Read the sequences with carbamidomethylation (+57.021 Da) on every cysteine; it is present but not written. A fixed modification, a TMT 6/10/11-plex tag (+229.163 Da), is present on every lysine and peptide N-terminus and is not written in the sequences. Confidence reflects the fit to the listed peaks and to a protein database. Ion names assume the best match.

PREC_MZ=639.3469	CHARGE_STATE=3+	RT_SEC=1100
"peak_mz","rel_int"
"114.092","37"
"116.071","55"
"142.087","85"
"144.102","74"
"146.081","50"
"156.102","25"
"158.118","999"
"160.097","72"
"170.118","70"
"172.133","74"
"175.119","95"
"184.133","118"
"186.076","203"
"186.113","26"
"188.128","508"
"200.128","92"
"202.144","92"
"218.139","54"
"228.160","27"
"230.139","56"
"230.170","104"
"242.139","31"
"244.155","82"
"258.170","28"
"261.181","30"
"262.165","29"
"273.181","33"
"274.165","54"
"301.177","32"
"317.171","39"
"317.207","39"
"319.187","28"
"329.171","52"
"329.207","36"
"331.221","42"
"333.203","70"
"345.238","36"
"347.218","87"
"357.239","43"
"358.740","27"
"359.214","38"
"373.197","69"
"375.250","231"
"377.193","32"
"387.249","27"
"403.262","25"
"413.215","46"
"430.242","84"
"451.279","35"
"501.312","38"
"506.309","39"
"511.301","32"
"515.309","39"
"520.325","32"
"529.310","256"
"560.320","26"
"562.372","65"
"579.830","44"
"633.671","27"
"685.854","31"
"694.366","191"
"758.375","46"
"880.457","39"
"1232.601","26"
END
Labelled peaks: 175.119 [y1 +R] | 430.242 [y4 +PGT] | 529.310 [y5 +V] | 758.375 [y8 +GGD] | 359.214 [b1 +E] | 358.740 [b2++ +K] | 451.279 [b4++ +AN] | 515.309 [b5++ +Q] | 579.830 [b6++ +E] | 694.366 [b9++ +GGD] | 413.215 [y4-NH3] | 511.301 [y5-H2O] | 506.309 [b5-H2O++] | 685.854 [b9-NH3++] | 331.221 [a1] | 633.671 [parent-NH3+++] | 230.170 [cleaved tag]
Call: EKANQEGGDVPGTR
ID confidence: confident
Not ruled out: none in contention
PTMs: only the fixed ones | Molecular formula: C74[13C]8H136N22[15N]2O28 | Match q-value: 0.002 | Source protein: Low density lipoprotein receptor adapter protein 1 (Ldlrap1, Q8C142) | Protein's organism: Mus musculus

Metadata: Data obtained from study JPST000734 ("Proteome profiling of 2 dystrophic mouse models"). The sample is from Mus musculus. Experimental condition: strain: C57BL/6 background; material: tibialis anterior muscle; health: mixed: healthy and Duchenne muscular dystrophy models; time: 16 weeks of age; multiplexed genotypes: wild type, mdx, mdx52 (3 mice each); fraction: IEF fraction 55. Proteins were digested with trypsin. For these measurements the instrument was Q Exactive and fragmentation was done by HCD.